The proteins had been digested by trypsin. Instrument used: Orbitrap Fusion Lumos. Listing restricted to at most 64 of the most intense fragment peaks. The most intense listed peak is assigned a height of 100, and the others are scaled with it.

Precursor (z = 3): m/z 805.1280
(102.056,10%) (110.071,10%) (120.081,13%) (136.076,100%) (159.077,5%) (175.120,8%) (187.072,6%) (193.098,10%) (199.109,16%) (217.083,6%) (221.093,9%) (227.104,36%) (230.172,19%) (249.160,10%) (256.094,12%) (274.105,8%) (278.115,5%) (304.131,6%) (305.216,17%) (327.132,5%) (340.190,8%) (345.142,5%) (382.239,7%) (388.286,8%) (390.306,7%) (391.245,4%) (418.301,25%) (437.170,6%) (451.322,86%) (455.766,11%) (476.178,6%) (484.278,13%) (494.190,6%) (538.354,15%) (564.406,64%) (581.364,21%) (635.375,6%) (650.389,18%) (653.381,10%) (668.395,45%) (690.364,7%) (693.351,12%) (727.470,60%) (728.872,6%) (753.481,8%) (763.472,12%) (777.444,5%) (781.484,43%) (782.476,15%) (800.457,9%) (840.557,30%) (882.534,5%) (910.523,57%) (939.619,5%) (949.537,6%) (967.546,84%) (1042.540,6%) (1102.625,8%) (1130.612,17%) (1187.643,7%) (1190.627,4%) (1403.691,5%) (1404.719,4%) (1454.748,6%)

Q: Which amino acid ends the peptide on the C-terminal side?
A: Lysine (K).

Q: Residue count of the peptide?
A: Length: 16 residues.

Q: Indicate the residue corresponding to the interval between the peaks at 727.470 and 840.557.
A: Gap 113.087: leucine or isoleucine (L/I), residue mass 113.084.

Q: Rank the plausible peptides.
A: [TMTpro]-LYSLEGYGTDAVIYIK[TMTpro] (99%)

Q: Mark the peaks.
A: 451.322 -> y1 | 564.406 -> y2 | 727.470 -> y3 | 840.557 -> y4 | 939.619 -> y5 | 418.301 -> b1 | 581.364 -> b2 | 668.395 -> b3 | 781.484 -> b4 | 910.523 -> b5 | 967.546 -> b6 | 1130.612 -> b7 | 1187.643 -> b8 | 1403.691 -> b10 | 650.389 -> b3-H2O | 763.472 -> b4-H2O | 949.537 -> b6-H2O | 390.306 -> a1 | 753.481 -> a4 | 882.534 -> a5 | 159.077 -> internal-GT | 187.072 -> internal-EG | 193.098 -> internal-GY-CO | 217.083 -> internal-TD | 221.093 -> internal-GY | 256.094 -> internal-GTD-H2O | 274.105 -> internal-GTD | 278.115 -> internal-GYG | 345.142 -> internal-GTDA | 437.170 -> internal-YGTD | 102.056 -> imm E | 136.076 -> imm Y | 305.216 -> whole tag

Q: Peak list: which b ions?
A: b1, b2, b3, b4, b5, b6, b7, b8 and b10.